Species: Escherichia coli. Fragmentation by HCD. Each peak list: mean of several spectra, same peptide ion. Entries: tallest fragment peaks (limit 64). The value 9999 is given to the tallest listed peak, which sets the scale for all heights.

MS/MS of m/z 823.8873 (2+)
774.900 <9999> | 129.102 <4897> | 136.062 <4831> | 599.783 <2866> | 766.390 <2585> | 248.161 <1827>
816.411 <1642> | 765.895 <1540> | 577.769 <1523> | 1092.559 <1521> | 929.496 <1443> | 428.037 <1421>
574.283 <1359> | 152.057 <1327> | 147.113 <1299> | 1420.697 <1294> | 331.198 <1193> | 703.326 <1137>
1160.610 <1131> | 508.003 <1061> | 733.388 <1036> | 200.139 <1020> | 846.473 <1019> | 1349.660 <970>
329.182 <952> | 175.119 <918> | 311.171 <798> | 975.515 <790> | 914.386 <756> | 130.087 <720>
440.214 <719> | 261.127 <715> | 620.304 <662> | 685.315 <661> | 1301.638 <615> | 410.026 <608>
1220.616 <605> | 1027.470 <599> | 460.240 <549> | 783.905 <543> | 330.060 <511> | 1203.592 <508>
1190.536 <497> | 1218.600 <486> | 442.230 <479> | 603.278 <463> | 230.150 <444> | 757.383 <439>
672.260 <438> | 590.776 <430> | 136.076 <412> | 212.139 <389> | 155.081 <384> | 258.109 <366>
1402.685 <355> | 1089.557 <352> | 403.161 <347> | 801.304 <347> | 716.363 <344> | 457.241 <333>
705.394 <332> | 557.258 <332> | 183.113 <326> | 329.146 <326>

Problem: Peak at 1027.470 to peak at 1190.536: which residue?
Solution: The residue mass of tyrosine (Y) is 163.063, which matches the gap of 163.066.

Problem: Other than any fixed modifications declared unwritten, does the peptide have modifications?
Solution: Yes, the peptide carries phosphorylation on T11.

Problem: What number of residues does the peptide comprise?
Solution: The peptide is 13 residues long.

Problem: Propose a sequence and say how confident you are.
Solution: KAEQYLLENET(ph)TK (0.95)

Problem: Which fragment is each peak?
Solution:
- y1-H2O, 129.102
- y1-NH3, 130.087
- imm. Y, 136.076
- y1, 147.113
- b2-NH3, 183.113
- b2, 200.139
- y2-H2O, 230.150
- y2, 248.161
- int(EQ), 258.109
- b3-H2O, 311.171
- int(AEQ), 329.146
- b3, 329.182
- y3-H3PO4, 331.198
- b4-NH3, 440.214
- b4, 457.241
- y4-H3PO4, 460.240
- y5-H3PO4, 574.283
- b5-NH3, 603.278
- b5, 620.304
- y5, 672.260
- y6-H3PO4, 703.326
- a6, 705.394
- b6-NH3, 716.363
- b6, 733.388
- precursor-H3PO4++, 774.900
- y6, 801.304
- y7-H3PO4, 816.411
- b7, 846.473
- y7, 914.386
- y8-H3PO4, 929.496
- b8, 975.515
- y8, 1027.470
- b9, 1089.557
- y9-H3PO4, 1092.559
- y9, 1190.536
- b10, 1218.600
- y10-H3PO4, 1220.616
- b11-H3PO4, 1301.638
- y11-H3PO4, 1349.660
- b12-H3PO4, 1402.685
- y12-H3PO4, 1420.697

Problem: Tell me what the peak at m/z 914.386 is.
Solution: The signal at m/z 914.386 corresponds to y7, namely the last 7 residues (LENETTK), charge 1+.

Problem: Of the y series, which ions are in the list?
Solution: y1, y2, y5, y6, y7, y8 and y9.